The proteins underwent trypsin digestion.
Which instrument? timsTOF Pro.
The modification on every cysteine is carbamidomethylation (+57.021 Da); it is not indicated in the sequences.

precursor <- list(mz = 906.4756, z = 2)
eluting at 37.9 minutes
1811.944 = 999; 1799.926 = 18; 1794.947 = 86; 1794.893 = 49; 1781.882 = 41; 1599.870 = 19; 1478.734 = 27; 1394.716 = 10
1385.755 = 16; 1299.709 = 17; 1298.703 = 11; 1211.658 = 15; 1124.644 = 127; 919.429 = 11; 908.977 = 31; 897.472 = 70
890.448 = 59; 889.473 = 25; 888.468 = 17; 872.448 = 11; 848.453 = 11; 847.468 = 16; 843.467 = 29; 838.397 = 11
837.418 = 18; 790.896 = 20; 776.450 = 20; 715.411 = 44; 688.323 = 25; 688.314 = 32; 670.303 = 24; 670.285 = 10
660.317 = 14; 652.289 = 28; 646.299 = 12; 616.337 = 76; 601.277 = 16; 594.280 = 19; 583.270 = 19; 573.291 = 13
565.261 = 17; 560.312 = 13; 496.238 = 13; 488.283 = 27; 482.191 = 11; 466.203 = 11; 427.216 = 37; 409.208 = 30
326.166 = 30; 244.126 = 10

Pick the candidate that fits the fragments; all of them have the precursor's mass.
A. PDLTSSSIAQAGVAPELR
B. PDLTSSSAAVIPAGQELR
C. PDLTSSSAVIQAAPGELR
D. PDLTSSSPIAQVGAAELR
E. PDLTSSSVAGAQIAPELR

D
Count of matched b and y ions: 10 for A, 9 for B, 9 for C, 13 for D and 9 for E.

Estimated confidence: 99%
Peaks accounted for: 326.166 is b3, 409.208 is b4-H2O, 427.216 is b4, 488.283 is y4, 496.238 is b5-H2O, 573.291 is a6, 583.270 is b6-H2O, 601.277 is b6, 616.337 is y6, 660.317 is a7, 670.303 is b7-H2O, 688.314 is b7, 715.411 is y7, 843.467 is y8, 897.472 is prec-H2O++, 1124.644 is y11, 1211.658 is y12, 1298.703 is y13, 1299.709 is y13 13C, 1385.755 is y14, 1599.870 is y16, 1811.944 is prec